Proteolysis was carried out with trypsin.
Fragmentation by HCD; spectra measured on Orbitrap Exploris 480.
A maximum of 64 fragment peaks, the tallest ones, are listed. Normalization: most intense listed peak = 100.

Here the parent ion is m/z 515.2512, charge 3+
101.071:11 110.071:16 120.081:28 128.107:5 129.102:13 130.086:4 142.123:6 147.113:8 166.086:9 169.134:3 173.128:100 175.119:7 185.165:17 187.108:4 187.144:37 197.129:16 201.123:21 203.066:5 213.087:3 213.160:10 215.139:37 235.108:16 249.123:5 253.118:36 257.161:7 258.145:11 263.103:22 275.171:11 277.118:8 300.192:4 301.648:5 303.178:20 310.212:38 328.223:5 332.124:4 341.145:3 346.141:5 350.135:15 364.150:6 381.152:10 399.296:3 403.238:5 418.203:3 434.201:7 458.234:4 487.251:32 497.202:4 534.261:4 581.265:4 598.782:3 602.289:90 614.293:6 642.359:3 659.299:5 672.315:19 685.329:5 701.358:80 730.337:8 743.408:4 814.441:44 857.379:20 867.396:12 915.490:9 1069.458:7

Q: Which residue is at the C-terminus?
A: The residue is lysine (K).

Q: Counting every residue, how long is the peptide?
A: Residue count: 14.

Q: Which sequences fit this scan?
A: TVFESIHAGDPDQK, 99%

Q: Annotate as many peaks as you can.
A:
  147.113 y1
  275.171 y2
  487.251 y4
  659.299 y6
  730.337 y7
  867.396 y8
  434.201 y8++
  534.261 y10++
  598.782 y11++
  672.315 y12++
  201.123 b2
  129.102 y1-H2O
  130.086 y1-NH3
  257.161 y2-H2O
  258.145 y2-NH3
  173.128 a2
  341.145 PDQ internal
  346.141 FES-H2O internal
  364.150 FES internal
  381.152 HAGD internal
  101.071 immonium Q
  110.071 immonium H
  120.081 immonium F

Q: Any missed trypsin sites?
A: No, none.

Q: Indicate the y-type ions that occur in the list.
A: y1, y2, y4, y6, y7, y8, y10, y11 and y12.

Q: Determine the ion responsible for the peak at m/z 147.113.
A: m/z 147.113: y1, the last residue (K), charge 1+.

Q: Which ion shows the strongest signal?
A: The peak at m/z 173.128 belongs to a2, i.e. the first 2 residues (TV), charge 1+, minus CO.